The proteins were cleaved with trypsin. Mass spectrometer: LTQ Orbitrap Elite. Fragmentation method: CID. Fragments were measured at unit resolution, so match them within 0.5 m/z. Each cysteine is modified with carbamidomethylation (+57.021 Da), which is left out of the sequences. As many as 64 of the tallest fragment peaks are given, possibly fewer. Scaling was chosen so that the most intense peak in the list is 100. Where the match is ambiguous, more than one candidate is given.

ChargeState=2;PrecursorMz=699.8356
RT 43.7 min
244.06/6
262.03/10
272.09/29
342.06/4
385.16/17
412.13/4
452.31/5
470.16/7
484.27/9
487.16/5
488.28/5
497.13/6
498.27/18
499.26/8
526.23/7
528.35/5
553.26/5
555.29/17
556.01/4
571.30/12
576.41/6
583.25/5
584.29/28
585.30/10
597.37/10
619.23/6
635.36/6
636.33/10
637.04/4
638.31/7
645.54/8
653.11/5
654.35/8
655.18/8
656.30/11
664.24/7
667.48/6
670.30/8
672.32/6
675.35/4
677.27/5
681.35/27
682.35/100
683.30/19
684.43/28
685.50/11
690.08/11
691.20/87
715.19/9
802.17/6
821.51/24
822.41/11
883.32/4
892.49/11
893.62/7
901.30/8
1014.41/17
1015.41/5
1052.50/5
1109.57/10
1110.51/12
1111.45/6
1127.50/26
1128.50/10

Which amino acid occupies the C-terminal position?
Arginine (R).

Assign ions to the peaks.
262.03 (a2) | 272.09 (b2-H2O or y2) | 385.16 (y3) | 498.27 (y4) | 499.26 (y4 M+1) | 597.37 (y5) | 667.48 (y6-NH3) | 684.43 (y6) | 685.50 (y6 M+1) | 691.20 (precursor-H2O(2+)) | 715.19 (b6) | 802.17 (b7) | 821.51 (y7) | 822.41 (y7 M+1) | 883.32 (b8-H2O) | 892.49 (y8) | 893.62 (y8 M+1) | 901.30 (b8) | 1014.41 (b9) | 1015.41 (b9 M+1) | 1052.50 (y9) | 1109.57 (y10) | 1127.50 (b10) | 1128.50 (b10 M+1)

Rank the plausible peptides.
CEGCAHSVLIPR, 99%

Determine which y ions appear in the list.
y3, y4, y5, y6, y7, y8, y9 and y10.

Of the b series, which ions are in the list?
b6, b7, b8, b9 and b10.

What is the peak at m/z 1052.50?
m/z 1052.50 is identified as y9, representing the last 9 residues (CAHSVLIPR), charge 1+.